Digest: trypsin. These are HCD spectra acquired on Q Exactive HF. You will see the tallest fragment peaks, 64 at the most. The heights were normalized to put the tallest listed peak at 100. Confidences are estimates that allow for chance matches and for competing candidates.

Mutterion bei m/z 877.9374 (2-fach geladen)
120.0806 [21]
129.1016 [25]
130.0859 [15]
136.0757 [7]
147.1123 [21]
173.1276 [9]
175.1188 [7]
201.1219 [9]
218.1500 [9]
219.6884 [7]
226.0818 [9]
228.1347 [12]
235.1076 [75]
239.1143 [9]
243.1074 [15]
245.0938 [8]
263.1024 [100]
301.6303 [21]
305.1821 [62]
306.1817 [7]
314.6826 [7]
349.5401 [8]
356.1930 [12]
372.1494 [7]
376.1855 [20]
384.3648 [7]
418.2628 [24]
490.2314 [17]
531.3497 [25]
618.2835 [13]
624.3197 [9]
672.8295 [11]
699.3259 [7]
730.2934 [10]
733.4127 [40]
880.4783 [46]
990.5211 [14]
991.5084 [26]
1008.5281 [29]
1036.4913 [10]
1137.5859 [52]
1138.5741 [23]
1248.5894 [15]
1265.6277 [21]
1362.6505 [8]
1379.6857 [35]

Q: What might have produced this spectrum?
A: DFLNQEQFSDLLSAK (confidence 0.99)

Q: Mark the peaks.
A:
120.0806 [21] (imm(F))
129.1016 [25] (y1-H2O)
130.0859 [15] (y1-NH3)
136.0757 [7] (?)
147.1123 [21] (y1)
173.1276 [9] (?)
175.1188 [7] (?)
201.1219 [9] (y2-NH3)
218.1500 [9] (y2)
219.6884 [7] (?)
226.0818 [9] (?)
228.1347 [12] (internal LN)
235.1076 [75] (a2)
239.1143 [9] (?)
243.1074 [15] (internal NQ)
245.0938 [8] (b2-H2O)
263.1024 [100] (b2)
301.6303 [21] (?)
305.1821 [62] (y3)
306.1817 [7] (?)
314.6826 [7] (?)
349.5401 [8] (?)
356.1930 [12] (internal LNQ)
372.1494 [7] (internal NQE)
376.1855 [20] (b3)
384.3648 [7] (?)
418.2628 [24] (y4)
490.2314 [17] (b4)
531.3497 [25] (y5)
618.2835 [13] (b5)
624.3197 [9] (y11-H2O^2)
672.8295 [11] (?)
699.3259 [7] (?)
730.2934 [10] (b6-NH3)
733.4127 [40] (y7)
880.4783 [46] (y8)
990.5211 [14] (y9-H2O)
991.5084 [26] (y9-NH3)
1008.5281 [29] (y9)
1036.4913 [10] (?)
1137.5859 [52] (y10)
1138.5741 [23] (?)
1248.5894 [15] (y11-NH3)
1265.6277 [21] (y11)
1362.6505 [8] (y12-NH3)
1379.6857 [35] (y12)

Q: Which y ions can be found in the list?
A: y1, y2, y3, y4, y5, y7, y8, y9, y10, y11 and y12.